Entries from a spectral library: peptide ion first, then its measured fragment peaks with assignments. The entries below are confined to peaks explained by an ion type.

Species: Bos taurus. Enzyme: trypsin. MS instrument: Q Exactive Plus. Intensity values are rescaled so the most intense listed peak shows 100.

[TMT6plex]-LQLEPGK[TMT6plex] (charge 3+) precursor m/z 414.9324
102.055 (40) immonium E;
230.170 (59) tag ion;
265.678 (33) y3^2;
315.259 (16) a1;
343.254 (49) b1;
376.275 (34) y1;
433.297 (68) y2;
443.318 (10) a2;
471.312 (100) b2;
530.349 (64) y3;
556.401 (13) a3;
584.395 (31) b3;
685.445 (5) a4;
713.438 (10) b4
Certainty: 0.99

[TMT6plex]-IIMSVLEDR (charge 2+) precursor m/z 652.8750
102.055 (7) immonium E;
112.087 (7) immonium R-NH3;
158.092 (9) y1-NH3;
175.118 (53) y1;
230.170 (100) tag ion;
273.119 (6) y2-NH3;
290.145 (19) y2;
315.259 (18) a1;
343.253 (19) b1;
456.337 (12) b2;
587.377 (11) b3;
656.392 (8) b4-H2O;
674.411 (16) b4;
773.472 (9) b5;
849.411 (6) y7;
962.502 (16) y8;
1130.628 (6) b8
Certainty: 0.99

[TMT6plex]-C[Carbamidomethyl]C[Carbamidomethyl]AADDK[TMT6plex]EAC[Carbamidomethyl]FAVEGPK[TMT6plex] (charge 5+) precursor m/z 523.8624
102.055 (21) immonium E;
120.081 (88) immonium F;
133.043 (25) immonium C(cam);
230.170 (100) tag ion;
237.167 (37) y2^2;
376.275 (71) y1;
390.200 (13) b1;
473.329 (36) y2;
530.349 (37) y3;
550.230 (30) b2;
621.267 (23) b3;
640.309 (13) b7^2;
659.392 (20) y4;
704.834 (19) b8^2;
740.349 (15) b9^2;
820.368 (16) b10^2
Certainty: 0.99